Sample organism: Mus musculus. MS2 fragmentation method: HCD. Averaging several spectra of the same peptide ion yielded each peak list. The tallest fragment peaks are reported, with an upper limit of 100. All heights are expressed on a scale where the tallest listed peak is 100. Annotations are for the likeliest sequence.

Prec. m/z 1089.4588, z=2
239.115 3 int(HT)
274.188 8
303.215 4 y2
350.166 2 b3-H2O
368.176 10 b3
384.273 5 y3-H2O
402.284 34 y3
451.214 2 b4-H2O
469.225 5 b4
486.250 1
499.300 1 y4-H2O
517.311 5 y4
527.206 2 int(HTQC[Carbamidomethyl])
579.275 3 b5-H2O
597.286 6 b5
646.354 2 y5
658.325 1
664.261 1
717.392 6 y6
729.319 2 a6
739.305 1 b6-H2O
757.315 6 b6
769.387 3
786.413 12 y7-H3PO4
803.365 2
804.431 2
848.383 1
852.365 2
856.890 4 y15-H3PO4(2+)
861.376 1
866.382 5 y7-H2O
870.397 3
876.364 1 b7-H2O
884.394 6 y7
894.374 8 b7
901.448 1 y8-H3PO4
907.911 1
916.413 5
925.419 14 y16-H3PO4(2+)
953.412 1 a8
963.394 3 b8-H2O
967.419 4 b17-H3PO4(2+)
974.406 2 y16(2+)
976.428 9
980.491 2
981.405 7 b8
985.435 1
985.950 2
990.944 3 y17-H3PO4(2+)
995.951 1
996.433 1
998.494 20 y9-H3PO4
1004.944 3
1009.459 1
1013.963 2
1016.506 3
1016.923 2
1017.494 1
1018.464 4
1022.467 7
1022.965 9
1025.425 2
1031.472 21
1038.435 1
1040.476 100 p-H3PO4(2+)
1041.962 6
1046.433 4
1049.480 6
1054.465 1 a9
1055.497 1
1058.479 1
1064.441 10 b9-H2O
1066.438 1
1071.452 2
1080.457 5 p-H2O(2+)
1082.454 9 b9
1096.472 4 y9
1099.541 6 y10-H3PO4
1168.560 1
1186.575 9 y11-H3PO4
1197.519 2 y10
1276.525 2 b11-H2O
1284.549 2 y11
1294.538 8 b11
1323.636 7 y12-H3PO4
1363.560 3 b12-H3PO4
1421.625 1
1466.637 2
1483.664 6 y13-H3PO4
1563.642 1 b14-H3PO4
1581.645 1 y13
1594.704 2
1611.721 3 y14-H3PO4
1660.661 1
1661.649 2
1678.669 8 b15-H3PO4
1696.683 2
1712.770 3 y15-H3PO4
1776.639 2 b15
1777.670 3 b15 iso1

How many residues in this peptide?
It contains 18 residues.

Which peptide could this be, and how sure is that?
VMHTQC[Carbamidomethyl]HSTPDS[Phospho]AEDVRK - almost certain, 99%

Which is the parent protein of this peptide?
Alpha-2-HS-glycoprotein (Ahsg, P29699), residues 127 to 144.

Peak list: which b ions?
b3, b4, b5, b6, b7, b8, b9, b11 and b15.

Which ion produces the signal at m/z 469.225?
At m/z 469.225 the ion is b4, which denotes the first 4 residues (VMHT), charge 1+.